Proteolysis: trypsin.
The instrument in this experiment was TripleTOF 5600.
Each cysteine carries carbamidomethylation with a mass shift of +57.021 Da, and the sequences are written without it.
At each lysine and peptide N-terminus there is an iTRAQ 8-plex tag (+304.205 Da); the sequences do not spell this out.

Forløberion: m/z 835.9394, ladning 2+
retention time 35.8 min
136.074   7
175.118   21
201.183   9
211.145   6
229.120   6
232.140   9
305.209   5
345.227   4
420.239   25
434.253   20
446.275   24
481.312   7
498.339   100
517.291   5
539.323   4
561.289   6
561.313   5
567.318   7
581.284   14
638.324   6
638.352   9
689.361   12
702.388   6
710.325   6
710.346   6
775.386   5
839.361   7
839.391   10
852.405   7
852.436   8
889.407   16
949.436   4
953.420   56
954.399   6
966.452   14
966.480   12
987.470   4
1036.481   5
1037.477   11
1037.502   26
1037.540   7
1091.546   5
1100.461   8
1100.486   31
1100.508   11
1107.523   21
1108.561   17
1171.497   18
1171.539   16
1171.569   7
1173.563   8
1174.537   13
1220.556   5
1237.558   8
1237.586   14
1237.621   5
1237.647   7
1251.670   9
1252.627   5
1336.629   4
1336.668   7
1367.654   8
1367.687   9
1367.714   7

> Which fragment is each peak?
136.074 [imm. Y]; 175.118 [y1]; 305.209 [whole tag]; 420.239 [b1]; 481.312 [y4-NH3]; 498.339 [y4]; 987.470 [b6]

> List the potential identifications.
#1 DFAYGEADPLIR 99%